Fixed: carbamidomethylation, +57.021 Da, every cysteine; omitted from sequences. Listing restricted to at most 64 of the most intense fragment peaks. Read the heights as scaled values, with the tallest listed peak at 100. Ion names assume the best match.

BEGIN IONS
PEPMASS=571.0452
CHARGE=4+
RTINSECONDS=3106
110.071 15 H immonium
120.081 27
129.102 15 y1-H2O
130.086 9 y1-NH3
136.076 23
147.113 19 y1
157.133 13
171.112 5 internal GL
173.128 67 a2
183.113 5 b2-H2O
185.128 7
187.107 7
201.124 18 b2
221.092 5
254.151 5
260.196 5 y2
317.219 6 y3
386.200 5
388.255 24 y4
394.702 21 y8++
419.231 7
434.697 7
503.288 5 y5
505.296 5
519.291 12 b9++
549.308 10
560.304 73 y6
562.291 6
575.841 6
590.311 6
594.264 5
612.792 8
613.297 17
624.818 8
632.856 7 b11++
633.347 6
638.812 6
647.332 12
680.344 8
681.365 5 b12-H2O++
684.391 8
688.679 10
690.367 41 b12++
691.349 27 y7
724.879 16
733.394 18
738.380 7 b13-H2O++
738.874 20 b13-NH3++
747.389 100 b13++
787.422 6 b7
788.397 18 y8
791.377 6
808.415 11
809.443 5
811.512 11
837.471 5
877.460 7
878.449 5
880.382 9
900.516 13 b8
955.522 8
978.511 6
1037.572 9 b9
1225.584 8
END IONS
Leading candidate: SLSTLRELHLNDNPMGDAGLK
How sure: secure, 99%
Modified residues: none | Elemental formula: C96H161N29O33S | Calculated mass: 2280.1532 Da | Share of listed intensity explained: 62% | Backbone bonds with an ion: 14 of 20 | Protein's organism: Mus musculus | Observed mass: 2280.152 Da

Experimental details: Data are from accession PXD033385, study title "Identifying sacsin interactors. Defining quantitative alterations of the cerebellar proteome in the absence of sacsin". Species listed for the study: Homo sapiens and Mus musculus. Proteolytic enzyme: trypsin. Fragment ions were generated by HCD.